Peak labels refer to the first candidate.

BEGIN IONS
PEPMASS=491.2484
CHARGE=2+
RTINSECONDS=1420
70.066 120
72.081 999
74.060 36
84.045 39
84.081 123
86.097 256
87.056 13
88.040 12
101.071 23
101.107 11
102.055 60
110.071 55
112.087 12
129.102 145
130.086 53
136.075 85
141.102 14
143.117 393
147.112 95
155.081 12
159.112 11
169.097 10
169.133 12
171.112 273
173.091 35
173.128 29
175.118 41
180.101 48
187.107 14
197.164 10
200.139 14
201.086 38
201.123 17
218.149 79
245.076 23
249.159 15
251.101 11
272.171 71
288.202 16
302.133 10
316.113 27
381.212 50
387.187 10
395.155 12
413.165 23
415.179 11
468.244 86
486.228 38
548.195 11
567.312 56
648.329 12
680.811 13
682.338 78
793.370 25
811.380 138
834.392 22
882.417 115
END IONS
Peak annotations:
147.112 y(1) +K
218.149 y(2) +A
381.212 y(3) +Y
468.244 y(4) +S
567.312 y(5) +V
682.338 y(6) +D
811.380 y(7) +E
882.417 y(8) +A
171.112 b(2) +VA
415.179 b(4) +ED
129.102 y(1)-H2O
130.086 y(1)-NH3
200.139 y(2)-H2O
201.123 y(2)-NH3
793.370 y(7)-H2O
143.117 a(2)
387.187 a(4)
159.112 int. VS-CO
169.097 int. VS-H2O
173.091 int. AE-CO
187.107 int. VS
201.086 int. AE
245.076 int. ED
251.101 int. SY
302.133 int. DVS
316.113 int. AED
72.081 immonium V
84.045 immonium E-H2O
84.081 immonium K-NH3
88.040 immonium D
101.107 immonium K
102.055 immonium E
136.075 immonium Y
Top candidate: VAEDVSYAK
ID confidence: very high, 99%
Modified residues: none
Calculated monoisotopic mass: 980.4815 Da
Precursor error: +0.8 ppm
Matched intensity: 77%
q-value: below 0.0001
Protein match: Uncharacterized LOC115591284 (LOC115591284, A0A671UTC1)

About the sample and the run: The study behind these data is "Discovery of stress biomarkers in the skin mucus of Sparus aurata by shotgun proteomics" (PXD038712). Source organism: Sparus aurata. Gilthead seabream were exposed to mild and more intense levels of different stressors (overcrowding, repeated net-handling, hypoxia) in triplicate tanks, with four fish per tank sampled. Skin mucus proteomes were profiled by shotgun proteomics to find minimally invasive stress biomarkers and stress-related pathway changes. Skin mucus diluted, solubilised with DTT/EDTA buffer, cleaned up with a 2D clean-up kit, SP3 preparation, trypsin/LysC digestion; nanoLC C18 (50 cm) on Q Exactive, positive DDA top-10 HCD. Digestion protease: trypsin. Instrument = Q Exactive.